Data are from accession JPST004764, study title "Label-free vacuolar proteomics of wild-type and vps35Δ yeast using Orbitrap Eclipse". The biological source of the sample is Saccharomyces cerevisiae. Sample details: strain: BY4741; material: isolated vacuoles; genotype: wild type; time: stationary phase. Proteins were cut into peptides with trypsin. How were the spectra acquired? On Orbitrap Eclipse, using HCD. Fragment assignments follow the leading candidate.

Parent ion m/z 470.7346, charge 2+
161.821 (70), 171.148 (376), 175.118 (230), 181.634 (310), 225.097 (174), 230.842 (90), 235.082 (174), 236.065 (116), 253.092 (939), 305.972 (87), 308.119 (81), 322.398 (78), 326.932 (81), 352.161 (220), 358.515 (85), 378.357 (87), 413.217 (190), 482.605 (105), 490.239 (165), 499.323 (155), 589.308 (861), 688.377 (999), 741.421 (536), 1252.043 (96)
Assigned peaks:
- 175.118: y1
- 225.097: a2
- 235.082: b2-H2O
- 253.092: b2
- 352.161: b3
- 413.217: y6²⁺
- 490.239: y3
- 589.308: y4
- 688.377: y5
Best match: DHVVWER [0.99]
Chemical formula: C42H61N13O12
Theoretical neutral mass: 939.4563 Da
Error: -1.7 ppm
Explained intensity: 63%
Source protein: Low-affinity phosphate transporter PHO91 (PHO91, P27514)
Measured neutral mass: 939.455 Da
Order taken from the database: W5-E6